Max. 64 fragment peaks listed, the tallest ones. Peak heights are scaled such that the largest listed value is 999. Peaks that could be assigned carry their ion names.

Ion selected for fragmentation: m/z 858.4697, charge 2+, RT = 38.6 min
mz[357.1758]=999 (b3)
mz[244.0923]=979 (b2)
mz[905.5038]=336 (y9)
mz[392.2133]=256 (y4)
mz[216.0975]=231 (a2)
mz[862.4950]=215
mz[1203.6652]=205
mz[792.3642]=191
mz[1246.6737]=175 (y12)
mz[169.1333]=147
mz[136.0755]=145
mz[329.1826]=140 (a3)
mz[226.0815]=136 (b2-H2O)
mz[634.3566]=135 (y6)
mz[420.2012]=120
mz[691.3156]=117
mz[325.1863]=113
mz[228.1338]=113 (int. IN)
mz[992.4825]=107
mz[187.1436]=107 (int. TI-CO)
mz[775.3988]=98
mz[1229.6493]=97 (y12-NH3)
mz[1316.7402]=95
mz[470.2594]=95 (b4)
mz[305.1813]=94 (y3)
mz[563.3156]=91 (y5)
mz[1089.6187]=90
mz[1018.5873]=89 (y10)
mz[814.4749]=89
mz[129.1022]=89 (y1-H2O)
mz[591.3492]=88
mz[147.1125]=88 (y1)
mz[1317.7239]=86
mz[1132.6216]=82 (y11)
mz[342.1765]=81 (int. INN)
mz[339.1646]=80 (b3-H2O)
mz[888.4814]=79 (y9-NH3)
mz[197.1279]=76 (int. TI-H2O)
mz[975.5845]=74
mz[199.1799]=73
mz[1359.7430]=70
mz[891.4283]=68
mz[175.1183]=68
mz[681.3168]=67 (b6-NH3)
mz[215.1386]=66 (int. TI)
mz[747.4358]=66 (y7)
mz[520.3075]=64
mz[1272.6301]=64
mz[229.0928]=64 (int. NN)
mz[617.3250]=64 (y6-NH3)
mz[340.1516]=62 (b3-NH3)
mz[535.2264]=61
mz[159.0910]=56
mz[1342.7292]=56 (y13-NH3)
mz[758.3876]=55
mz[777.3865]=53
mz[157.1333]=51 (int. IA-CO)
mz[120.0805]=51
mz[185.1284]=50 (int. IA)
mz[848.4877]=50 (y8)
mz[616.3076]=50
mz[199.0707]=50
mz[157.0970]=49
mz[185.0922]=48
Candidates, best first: {"NELINNLGTIAK[Carbamyl]SGTK": 0.90}
Modified residues: carbamylation on K12; Elemental formula: C72H126N22O26; Monoisotopic mass: 1714.9214 Da; Neutral mass: 1714.925 Da

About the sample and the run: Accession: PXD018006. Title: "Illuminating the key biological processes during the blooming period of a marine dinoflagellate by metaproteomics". Organism(s): Prorocentrum donghaiense. Proteins were proteolysed with trypsin. For these measurements the instrument was Q Exactive HF and fragmentation was done by HCD.